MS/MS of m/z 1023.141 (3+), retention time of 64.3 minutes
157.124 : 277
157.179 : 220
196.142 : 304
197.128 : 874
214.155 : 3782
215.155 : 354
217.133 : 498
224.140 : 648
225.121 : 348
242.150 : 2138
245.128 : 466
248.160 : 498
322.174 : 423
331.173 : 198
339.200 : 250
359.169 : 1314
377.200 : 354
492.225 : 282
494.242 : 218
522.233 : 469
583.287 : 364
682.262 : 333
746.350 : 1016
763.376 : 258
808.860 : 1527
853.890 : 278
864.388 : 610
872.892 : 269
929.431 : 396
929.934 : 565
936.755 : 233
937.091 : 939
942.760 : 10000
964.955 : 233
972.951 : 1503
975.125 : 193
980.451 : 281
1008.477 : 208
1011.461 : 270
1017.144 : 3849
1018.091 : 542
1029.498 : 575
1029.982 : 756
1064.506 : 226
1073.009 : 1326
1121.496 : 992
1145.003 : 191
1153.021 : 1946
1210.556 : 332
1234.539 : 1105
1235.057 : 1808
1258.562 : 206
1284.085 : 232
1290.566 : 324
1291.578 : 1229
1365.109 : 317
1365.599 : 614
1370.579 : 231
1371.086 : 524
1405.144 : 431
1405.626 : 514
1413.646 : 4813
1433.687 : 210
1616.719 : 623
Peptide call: QLPFNYC(cam)SLSLQPFNHPC(cam)C(cam)LVDETK
Probability: 99%
Elemental formula: C135H203N35O41S3
Calculated monoisotopic mass: 3066.4038 Da
Matched intensity: 80%
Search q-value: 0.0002
Protein match: Peptidyl-prolyl cis-trans isomerase cyp8 (cyp8, Q09928)
Species: Schizosaccharomyces pombe
Precursor neutral mass: 3066.401 Da
Residues the ladder does not order: N5-Y6, P13-N15, P17-V21, T24-K25
Peak labels: {"942.760": "y(23)+++", "1413.646": "y(23)++", "1017.144": "precursor-H2O+++", "214.155": "a(2)", "242.150": "b(2)", "1153.021": "y(19)++", "808.860": "y(13)++", "972.951": "y(16)++", "1073.009": "y(18)++", "359.169": "int PFN", "1291.578": "y(21)++", "746.350": "b(6)-NH3", "1121.496": "y(9)", "224.140": "b(2)-H2O", "1616.719": "y(13)", "1365.599": "y(22)++ M+1", "864.388": "y(14)-NH3++", "1029.498": "y(17)++", "929.934": "y(15)++ M+1", "217.133": "int PF-CO", "248.160": "y(2)", "522.233": "int PFNY", "245.128": "int PF", "322.174": "b(3)-NH3", "929.431": "y(15)++", "583.287": "b(5)-NH3", "377.200": "y(3)", "225.121": "b(2)-NH3", "682.262": "int PFNYC(cam)", "1210.556": "b(10)", "1365.109": "y(22)++", "492.225": "y(4)", "980.451": "y(24)+++", "872.892": "y(14)++", "763.376": "b(6)", "339.200": "b(3)", "964.955": "b(16)-H2O++", "1064.506": "y(18)-NH3++", "1433.687": "b(12)-H2O", "1258.562": "y(10)"}

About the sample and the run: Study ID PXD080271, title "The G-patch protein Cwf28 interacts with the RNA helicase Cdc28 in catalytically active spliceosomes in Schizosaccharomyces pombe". The sample is from Schizosaccharomyces pombe. Sample details: strain: h- cwf28-TAP::KanMX4; genotype: Cwf28 C-terminally TAP-tagged; material: tandem affinity purification eluate from cells; treatment: bait: Cwf28-TAP; medium: YE + 5S, 32 °C; extract: tandem affinity purification, tryptic digest. The peptides come from proteins digested with trypsin. Spectra were acquired by HCD fragmentation; the instrument was LTQ Orbitrap Elite.